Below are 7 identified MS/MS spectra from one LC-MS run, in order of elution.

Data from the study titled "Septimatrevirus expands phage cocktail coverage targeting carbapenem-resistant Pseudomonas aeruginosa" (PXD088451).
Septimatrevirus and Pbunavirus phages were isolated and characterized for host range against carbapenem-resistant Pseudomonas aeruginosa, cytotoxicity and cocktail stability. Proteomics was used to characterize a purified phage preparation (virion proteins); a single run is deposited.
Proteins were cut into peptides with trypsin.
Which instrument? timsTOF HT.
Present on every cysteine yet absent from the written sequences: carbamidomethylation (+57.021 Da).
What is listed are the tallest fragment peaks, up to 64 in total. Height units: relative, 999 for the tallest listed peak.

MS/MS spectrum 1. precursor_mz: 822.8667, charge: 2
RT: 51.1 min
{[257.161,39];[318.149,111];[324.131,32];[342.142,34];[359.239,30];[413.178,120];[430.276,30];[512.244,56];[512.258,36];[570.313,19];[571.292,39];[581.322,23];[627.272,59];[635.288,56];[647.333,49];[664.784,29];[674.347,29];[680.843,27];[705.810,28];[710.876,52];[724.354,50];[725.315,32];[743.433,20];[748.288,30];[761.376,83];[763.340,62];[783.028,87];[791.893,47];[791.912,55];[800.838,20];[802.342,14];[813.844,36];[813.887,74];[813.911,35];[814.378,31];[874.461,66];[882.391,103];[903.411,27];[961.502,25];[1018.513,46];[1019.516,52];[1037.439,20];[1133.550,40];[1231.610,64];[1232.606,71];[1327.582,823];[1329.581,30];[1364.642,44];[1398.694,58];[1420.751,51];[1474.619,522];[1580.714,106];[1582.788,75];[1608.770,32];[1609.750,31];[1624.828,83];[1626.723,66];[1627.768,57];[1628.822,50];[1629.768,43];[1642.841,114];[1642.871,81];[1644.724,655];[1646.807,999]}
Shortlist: {"GLM[Oxidation]PGYQSADEFADK": 0.90}
Modifications: oxidation on M3
Formula: C71H105N17O26S
Neutral mass: 1643.719 Da
Ions assigned:
| m/z | ion |
|---|---|
| 882.391 | y8 |
| 1327.582 | y12 |
| 1474.619 | y13 |
| 318.149 | b3 |
| 635.288 | b6 |
| 763.340 | b7 |
| 571.292 | b6-CH4SO |
| 903.411 | b9-H2O |
| 1644.724 | prec |

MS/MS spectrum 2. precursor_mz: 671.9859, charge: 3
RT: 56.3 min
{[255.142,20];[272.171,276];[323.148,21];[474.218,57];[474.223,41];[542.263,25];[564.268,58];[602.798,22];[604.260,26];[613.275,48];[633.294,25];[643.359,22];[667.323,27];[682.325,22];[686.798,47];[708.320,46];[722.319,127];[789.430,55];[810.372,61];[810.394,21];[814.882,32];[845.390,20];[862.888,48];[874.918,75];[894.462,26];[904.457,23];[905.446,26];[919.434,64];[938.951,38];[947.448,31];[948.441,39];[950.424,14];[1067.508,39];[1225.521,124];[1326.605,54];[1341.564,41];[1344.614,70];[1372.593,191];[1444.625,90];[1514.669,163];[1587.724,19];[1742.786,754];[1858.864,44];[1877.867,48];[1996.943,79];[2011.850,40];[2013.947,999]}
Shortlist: {"HQGIETSGHYDFAALDPR": 0.99}
Modifications: none
Formula: C88H128N26O29
Neutral mass: 2012.936 Da
Ions assigned:
| m/z | ion |
|---|---|
| 272.171 | y2 |
| 789.430 | y7 |
| 904.457 | y8 |
| 1067.508 | y9 |
| 602.798 | y10++ |
| 874.918 | y16++ |
| 938.951 | y17++ |
| 323.148 | b3 |
| 810.372 | b8 |
| 947.448 | b9 |
| 474.218 | b9++ |
| 1225.521 | b11 |
| 613.275 | b11++ |
| 1372.593 | b12 |
| 686.798 | b12++ |
| 722.319 | b13++ |
| 1514.669 | b14 |
| 1742.786 | b16 |
| 255.142 | y2-NH3 |
| 1858.864 | y17-H2O |
| 604.260 | b11-H2O++ |
| 862.888 | b16-H2O++ |
| 919.434 | a9 |
| 2013.947 | prec |

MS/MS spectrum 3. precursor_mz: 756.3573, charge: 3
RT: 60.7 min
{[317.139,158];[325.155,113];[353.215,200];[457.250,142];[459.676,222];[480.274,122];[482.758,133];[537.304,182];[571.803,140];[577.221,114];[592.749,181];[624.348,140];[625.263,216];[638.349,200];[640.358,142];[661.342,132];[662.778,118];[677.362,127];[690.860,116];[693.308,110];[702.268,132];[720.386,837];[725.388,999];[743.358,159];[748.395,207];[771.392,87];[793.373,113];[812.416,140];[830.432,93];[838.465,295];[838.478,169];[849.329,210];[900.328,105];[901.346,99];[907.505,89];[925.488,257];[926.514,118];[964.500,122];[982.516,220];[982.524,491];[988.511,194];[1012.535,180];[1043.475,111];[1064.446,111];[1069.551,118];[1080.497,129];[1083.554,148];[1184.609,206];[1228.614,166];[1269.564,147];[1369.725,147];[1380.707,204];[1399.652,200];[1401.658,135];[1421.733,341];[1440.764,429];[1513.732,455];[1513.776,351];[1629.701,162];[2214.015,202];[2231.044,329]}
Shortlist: {"FAENDGSQSFTTGSLSTGAVYK": 0.99}
Modifications: none
Formula: C98H147N25O37
Neutral mass: 2266.050 Da
Ions assigned:
| m/z | ion |
|---|---|
| 480.274 | y4 |
| 537.304 | y5 |
| 638.349 | y6 |
| 725.388 | y7 |
| 838.465 | y8 |
| 925.488 | y9 |
| 982.524 | y10 |
| 1083.554 | y11 |
| 1184.609 | y12 |
| 577.221 | b5 |
| 849.329 | b8 |
| 1629.701 | b16 |
| 907.505 | y9-H2O |
| 964.500 | y10-H2O |
| 482.758 | y10-H2O++ |

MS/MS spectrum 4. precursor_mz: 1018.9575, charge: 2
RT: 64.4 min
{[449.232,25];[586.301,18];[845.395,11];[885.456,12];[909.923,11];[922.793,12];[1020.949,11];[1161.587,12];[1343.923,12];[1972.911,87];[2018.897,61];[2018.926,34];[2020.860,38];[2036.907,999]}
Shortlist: {"M[Oxidation]AENGVEEFEWLHSSAGK": 0.90}
Modifications: oxidation on M1
Formula: C88H129N23O31S
From protein: Minor capsid protein (A0A6M4B9U3)
Neutral mass: 2035.900 Da
Ions assigned:
| m/z | ion |
|---|---|
| 449.232 | y5 |
| 586.301 | y6 |
| 885.456 | y8 |
| 1161.587 | y10 |
| 845.395 | y15++ |
| 909.923 | y16++ |
| 2036.907 | prec |

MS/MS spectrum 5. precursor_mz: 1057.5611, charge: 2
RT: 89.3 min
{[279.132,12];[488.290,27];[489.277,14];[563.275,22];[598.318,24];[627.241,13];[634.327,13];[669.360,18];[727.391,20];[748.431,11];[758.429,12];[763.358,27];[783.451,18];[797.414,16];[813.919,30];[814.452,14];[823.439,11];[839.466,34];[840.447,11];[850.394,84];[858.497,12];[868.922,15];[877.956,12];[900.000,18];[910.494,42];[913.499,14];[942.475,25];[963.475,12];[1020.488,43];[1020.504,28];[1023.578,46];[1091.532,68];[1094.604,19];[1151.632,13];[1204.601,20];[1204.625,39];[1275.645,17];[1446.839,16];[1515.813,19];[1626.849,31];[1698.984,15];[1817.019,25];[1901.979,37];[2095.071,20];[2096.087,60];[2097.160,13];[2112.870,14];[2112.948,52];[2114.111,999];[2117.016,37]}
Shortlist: {"LQDLQQLALAGISEAETSAR": 0.99}
Modifications: none
Formula: C89H152N26O33
Neutral mass: 2113.108 Da
Ions assigned:
| m/z | ion |
|---|---|
| 563.275 | y5 |
| 634.327 | y6 |
| 763.358 | y7 |
| 850.394 | y8 |
| 963.475 | y9 |
| 1020.488 | y10 |
| 1091.532 | y11 |
| 1204.625 | y12 |
| 1275.645 | y13 |
| 598.318 | b5 |
| 839.466 | b7 |
| 910.494 | b8 |
| 1023.578 | b9 |
| 1094.604 | b10 |
| 1151.632 | b11 |
| 1626.849 | y16-H2O |
| 813.919 | y16-H2O++ |
| 2114.111 | prec |

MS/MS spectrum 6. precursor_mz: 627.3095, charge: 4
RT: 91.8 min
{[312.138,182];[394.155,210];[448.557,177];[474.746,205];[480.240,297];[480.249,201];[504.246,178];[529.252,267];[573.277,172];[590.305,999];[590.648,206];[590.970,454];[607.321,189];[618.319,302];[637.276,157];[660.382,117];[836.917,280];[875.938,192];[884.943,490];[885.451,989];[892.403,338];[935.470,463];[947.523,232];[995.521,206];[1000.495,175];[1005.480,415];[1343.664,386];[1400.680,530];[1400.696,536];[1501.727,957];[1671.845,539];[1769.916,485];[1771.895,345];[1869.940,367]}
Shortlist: {"IGSSYETPGLTGLSHALEHMMFK": 0.90}
Modifications: none
Formula: C111H172N28O34S2
Neutral mass: 2505.209 Da
Ions assigned:
| m/z | ion |
|---|---|
| 1343.664 | y11 |
| 448.557 | y11+++ |
| 1400.680 | y12 |
| 1501.727 | y13 |
| 1671.845 | y15 |
| 884.943 | y16++ |
| 590.305 | y16+++ |
| 1869.940 | y17 |
| 935.470 | y17++ |
| 637.276 | b6 |
| 892.403 | b9 |
| 1005.480 | b10 |
| 875.938 | y16-H2O++ |
| 885.451 | y16++ isotope |

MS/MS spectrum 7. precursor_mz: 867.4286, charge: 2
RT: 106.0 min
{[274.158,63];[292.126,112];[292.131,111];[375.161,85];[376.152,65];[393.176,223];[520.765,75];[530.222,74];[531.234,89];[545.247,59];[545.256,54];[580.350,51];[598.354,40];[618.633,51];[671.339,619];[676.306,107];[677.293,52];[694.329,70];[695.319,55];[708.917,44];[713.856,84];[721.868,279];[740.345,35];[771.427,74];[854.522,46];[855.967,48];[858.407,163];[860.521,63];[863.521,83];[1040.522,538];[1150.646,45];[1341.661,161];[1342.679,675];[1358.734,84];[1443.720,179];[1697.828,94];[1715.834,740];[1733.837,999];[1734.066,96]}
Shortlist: {"QYTPGFPGDLIEDGPK": 0.90}
Modifications: none
Formula: C79H116N18O26
From protein: Virion protein (A0A6M4B7P5)
Neutral mass: 1732.843 Da
Ions assigned:
| m/z | ion |
|---|---|
| 545.256 | y5 |
| 771.427 | y7 |
| 1040.522 | y10 |
| 520.765 | y10++ |
| 1341.661 | y13 |
| 671.339 | y13++ |
| 721.868 | y14++ |
| 292.131 | b2 |
| 393.176 | b3 |
| 694.329 | b6 |
| 375.161 | b3-H2O |
| 376.152 | b3-NH3 |
| 530.222 | b5-NH3 |
| 676.306 | b6-H2O |
| 677.293 | b6-NH3 |
| 858.407 | prec-H2O++ |
| 1733.837 | prec |